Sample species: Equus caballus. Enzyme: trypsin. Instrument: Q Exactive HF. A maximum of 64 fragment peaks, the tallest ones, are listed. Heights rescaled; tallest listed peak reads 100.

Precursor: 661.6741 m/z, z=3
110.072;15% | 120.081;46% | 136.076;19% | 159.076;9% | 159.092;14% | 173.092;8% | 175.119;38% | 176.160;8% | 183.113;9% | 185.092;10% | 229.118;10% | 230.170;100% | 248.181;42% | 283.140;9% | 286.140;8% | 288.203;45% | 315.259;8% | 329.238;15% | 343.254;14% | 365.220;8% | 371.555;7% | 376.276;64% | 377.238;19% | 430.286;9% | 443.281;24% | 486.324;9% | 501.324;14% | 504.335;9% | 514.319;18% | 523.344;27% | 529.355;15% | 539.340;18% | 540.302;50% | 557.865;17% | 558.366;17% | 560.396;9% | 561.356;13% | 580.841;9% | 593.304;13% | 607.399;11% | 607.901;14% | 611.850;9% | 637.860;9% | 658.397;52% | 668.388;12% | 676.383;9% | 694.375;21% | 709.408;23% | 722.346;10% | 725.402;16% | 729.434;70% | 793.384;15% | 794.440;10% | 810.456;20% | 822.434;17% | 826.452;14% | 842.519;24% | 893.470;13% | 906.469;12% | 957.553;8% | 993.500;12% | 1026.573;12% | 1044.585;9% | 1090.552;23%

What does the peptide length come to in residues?
16 residues long.

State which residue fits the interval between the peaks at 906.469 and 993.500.
The step is 87.031; serine (S) has residue mass 87.032 and matches it.

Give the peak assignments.
y1 +R 175.119, y5 593.304, y6 +E 722.346, y7 +A 793.384, y8 +L 906.469, y9 +S 993.500, y10 +P 1090.552, b1 +(+229.16)-F 377.238, b2 +Y 540.302, b4 +PG 694.375, b5 +Q 822.434, b6 +A 893.470, a5 794.440, int PGQ 283.140, immonium F 120.081, immonium Y 136.076, intact tag 230.170

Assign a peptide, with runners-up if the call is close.
1) (+229.16)-FYPGQAPSLAEAFAER - 0.99

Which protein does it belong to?
Mitochondrial chaperone BCS1 (BCS1L, A0A9L0S3Y5), residues 368 to 383.

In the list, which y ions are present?
y1, y5, y6, y7, y8, y9 and y10.